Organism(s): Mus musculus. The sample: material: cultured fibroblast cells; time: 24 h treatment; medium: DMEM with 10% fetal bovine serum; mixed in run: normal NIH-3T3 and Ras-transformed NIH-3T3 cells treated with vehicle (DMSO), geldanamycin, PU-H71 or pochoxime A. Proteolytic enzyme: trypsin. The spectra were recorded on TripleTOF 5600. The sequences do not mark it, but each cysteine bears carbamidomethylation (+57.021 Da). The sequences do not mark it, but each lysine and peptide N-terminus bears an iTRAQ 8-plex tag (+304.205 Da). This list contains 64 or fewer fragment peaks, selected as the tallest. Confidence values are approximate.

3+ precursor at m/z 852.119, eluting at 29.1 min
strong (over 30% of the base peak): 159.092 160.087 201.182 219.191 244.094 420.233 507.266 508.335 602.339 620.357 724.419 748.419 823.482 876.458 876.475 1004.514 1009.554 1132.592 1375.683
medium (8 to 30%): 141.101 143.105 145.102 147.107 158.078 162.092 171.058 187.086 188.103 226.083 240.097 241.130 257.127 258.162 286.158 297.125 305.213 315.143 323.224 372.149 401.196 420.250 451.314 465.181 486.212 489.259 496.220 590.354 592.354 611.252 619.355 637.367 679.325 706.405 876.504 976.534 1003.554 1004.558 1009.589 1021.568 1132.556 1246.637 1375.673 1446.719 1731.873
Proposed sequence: DSIQQQQNEAVWVSEGK (almost certain, 99%)
Calculated monoisotopic mass: 2553.3285 Da
Backbone bonds with an ion: 15 of 16
Order taken from the database: S14-E15
Marked peaks:
724.419: y4
620.357: b3
748.419: b4
876.475: b5
507.266: b2
1132.592: b7
508.335: y2
823.482: y5
1009.554: y6
244.094: int(NE)
1004.514: b6
420.233: b1
159.092: W immonium
602.339: b3-H2O
976.534: a6
226.083: int(NE-H2O)
1731.873: b12
1246.637: b8
592.354: a3
489.259: b2-H2O
1375.673: b9
451.314: y1
1446.719: b10
257.127: int(QQ)
305.213: intact tag
706.405: y4-H2O
372.149: int(QNE)